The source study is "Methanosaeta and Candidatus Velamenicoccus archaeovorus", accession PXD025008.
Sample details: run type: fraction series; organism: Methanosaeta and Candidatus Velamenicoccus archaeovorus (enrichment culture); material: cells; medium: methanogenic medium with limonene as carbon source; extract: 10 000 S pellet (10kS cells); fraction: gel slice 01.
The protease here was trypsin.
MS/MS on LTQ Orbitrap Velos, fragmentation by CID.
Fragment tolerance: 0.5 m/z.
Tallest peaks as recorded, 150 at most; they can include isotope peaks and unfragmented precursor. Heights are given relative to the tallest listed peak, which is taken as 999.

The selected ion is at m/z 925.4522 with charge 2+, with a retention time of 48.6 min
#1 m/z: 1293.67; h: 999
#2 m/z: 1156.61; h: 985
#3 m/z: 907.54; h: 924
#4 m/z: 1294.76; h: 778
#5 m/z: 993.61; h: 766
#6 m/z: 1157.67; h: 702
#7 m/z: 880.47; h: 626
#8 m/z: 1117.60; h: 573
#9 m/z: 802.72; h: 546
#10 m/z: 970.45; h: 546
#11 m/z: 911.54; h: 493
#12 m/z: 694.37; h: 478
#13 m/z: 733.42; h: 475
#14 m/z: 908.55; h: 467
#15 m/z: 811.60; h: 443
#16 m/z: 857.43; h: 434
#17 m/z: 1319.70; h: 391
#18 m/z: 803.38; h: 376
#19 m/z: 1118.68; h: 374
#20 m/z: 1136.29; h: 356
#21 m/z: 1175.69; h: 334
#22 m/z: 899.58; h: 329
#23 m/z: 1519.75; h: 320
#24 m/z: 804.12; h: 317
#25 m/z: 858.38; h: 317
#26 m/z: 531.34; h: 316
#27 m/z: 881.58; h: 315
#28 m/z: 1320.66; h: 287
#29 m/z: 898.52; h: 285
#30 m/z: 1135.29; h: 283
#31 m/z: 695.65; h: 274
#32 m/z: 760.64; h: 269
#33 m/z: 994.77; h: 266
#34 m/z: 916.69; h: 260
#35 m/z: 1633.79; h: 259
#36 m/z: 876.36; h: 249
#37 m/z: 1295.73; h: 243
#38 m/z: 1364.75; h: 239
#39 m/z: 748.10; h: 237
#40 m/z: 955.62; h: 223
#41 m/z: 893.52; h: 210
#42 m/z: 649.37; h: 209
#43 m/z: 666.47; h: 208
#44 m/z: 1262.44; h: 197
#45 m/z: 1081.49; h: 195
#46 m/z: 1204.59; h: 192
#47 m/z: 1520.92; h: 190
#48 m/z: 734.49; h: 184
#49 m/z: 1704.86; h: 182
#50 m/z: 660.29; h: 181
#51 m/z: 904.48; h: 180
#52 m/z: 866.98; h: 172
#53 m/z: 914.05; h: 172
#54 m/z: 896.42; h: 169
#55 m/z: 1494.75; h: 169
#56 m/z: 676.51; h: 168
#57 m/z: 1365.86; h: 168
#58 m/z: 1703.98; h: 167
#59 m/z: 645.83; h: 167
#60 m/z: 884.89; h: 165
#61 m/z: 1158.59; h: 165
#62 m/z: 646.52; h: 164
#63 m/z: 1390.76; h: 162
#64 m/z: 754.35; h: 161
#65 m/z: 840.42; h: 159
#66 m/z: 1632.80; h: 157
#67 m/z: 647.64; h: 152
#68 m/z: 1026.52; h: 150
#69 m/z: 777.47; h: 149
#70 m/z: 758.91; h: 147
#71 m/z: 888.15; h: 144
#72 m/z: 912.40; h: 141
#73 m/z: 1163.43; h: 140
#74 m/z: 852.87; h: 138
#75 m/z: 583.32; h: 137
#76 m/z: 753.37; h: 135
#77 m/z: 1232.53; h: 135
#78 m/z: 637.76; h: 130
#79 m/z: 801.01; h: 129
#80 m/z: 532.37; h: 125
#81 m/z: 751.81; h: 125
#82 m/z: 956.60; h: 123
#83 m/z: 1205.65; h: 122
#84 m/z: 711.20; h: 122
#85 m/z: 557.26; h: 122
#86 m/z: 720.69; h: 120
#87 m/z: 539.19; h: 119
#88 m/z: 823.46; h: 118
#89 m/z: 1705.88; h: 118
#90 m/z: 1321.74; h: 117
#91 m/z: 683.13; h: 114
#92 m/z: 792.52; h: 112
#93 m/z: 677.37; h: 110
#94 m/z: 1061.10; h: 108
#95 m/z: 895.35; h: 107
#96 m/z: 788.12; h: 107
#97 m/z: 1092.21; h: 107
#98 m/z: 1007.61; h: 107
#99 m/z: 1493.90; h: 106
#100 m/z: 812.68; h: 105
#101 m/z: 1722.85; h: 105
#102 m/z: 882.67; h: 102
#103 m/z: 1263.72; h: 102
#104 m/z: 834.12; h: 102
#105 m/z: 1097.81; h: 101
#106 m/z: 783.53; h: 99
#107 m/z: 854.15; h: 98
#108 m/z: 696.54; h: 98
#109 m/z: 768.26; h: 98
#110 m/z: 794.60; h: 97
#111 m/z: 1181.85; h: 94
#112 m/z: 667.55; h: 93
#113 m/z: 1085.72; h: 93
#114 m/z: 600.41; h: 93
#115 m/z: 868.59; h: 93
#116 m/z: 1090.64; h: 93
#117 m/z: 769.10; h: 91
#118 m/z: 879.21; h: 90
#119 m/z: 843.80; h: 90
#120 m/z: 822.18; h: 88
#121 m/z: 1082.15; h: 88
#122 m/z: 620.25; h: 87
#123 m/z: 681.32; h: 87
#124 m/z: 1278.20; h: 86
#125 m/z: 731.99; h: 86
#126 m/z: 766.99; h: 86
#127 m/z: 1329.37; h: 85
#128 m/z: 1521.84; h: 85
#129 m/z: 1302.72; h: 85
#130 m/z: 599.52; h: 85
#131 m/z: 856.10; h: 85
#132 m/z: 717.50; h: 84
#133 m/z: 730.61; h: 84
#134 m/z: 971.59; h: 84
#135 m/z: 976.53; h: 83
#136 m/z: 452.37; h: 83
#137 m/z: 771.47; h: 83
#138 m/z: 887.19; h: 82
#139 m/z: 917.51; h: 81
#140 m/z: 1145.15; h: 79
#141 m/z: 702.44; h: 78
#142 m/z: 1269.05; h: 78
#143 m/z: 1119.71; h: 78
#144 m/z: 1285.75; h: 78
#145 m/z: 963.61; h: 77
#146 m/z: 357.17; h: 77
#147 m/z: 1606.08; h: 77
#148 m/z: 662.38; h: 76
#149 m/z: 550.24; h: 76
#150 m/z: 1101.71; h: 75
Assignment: VEQEAHYLFSDAELAK - 99%
Molecular formula: C83H124N20O28
Precursor mass error: +0.2 ppm
Explained intensity: 42%
Cleavages seen: 13 of 15
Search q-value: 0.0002
Measured neutral mass: 1848.890 Da
Residues the ladder does not order: V1-E2, A15-K16
Peak annotations: 531.34 y_5, 646.52 y_6, 733.42 y_7, 880.47 y_8, 993.61 y_9, 1156.61 y_10, 1293.67 y_11, 1364.75 y_12, 683.13 y_12(2+), 1493.90 y_13, 811.60 y_14(2+), 357.17 b_3, 557.26 b_5, 694.37 b_6, 857.43 b_7, 970.45 b_8, 1117.60 b_9, 1204.59 b_10, 1319.70 b_11, 1390.76 b_12, 1519.75 b_13, 1632.80 b_14, 976.53 y_9-NH3, 840.42 b_7-NH3, 916.69 p-H2O(2+), 532.37 y_5 isotope, 734.49 y_7 isotope, 881.58 y_8 isotope, 971.59 b_8 isotope, 994.77 y_9 isotope, 1118.68 b_9 isotope, 1157.67 y_10 isotope, 1205.65 b_10 isotope, 1294.76 y_11 isotope, 1320.66 b_11 isotope, 1365.86 y_12 isotope, 1520.92 b_13 isotope